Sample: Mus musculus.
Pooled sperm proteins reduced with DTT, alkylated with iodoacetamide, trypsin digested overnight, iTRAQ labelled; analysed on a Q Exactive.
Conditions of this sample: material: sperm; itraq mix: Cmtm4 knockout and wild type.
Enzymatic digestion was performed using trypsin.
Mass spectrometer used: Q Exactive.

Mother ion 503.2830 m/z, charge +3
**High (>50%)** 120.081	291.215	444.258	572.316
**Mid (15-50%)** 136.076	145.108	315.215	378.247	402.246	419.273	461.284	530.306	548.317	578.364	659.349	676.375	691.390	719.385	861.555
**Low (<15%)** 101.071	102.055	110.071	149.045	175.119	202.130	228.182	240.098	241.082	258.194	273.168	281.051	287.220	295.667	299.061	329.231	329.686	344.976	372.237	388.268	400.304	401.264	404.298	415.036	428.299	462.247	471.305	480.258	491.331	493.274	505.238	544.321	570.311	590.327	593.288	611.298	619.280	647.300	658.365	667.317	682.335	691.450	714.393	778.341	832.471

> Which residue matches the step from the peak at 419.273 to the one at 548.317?
The residue matching the gap of 129.044 is glutamate (E), residue mass 129.043.

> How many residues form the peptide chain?
Its length is 10 residues.

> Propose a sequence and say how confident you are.
1. [+144.1021]-LADQFLQEQK[+144.1021] (confidence 0.99)

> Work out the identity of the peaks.
101.07 immonium Q, 102.06 immonium E, 120.08 immonium F, 145.11 intact tag, 258.19 b(1), 291.22 y(1), 329.23 b(2), 329.69 y(4)-H2O++, 401.26 y(2)-H2O, 402.25 y(2)-NH3, 419.27 y(2), 444.26 b(3), 530.31 y(3)-H2O, 544.32 a(4), 548.32 y(3), 572.32 b(4), 658.37 y(4)-H2O, 659.35 y(4)-NH3, 676.38 y(4), 691.39 a(5), 719.39 b(5), 832.47 b(6)

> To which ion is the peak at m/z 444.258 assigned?
The ion at m/z 444.258 is b(3), corresponding to the first 3 residues (LAD), charge 1+.